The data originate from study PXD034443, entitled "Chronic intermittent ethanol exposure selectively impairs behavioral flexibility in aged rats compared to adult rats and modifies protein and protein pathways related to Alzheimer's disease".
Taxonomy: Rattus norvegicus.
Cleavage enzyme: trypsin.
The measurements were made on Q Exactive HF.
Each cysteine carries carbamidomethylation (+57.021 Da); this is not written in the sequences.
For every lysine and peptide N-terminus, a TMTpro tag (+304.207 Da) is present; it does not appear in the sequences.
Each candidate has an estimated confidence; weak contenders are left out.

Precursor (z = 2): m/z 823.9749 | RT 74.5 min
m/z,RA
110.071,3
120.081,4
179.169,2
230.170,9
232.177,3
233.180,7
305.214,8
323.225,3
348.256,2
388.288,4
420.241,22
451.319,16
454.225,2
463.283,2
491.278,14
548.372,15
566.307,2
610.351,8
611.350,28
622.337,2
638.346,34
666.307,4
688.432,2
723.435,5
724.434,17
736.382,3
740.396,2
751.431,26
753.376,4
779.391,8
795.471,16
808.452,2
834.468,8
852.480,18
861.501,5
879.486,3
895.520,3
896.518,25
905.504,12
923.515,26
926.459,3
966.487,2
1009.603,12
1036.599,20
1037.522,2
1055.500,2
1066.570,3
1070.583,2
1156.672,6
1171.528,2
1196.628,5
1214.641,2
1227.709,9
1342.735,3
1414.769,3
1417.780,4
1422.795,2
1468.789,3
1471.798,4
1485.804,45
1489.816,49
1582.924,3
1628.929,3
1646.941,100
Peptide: DAFITAICK
P(correct): 99%
Modified residues: only the fixed ones
Monoisotopic mass: 1645.9359 Da
Error: -0.4 ppm
Intensity explained: 67%
Neutral mass: 1645.935 Da
Ions assigned: parent = 1646.94 | b3 = 638.35 | y2 = 611.35 | b4 = 751.43 | b6 = 923.52 | y5 = 896.52 | b1 = 420.24 | b7 = 1036.60 | b5 = 852.48 | y3 = 724.43 | y4 = 795.47 | y1 = 451.32 | b2 = 491.28 | y6 = 1009.60 | b6-H2O = 905.50 | y8 = 1227.71 | whole tag = 305.21 | a3 = 610.35 | b5-H2O = 834.47 | y7 = 1156.67 | a4 = 723.44 | b8 = 1196.63 | imm(F) = 120.08 | a6 = 895.52 | y5-NH3 = 879.49 | a2 = 463.28
Probable co-eluting peptide: DDMIFEDCGSMPSEPK, 3+, precursor 822.72. Ions: y2 = 548.37 | b3 = 666.31 | b4 = 779.39 | y5 = 861.50 | b5 = 926.46 | b6 = 1055.50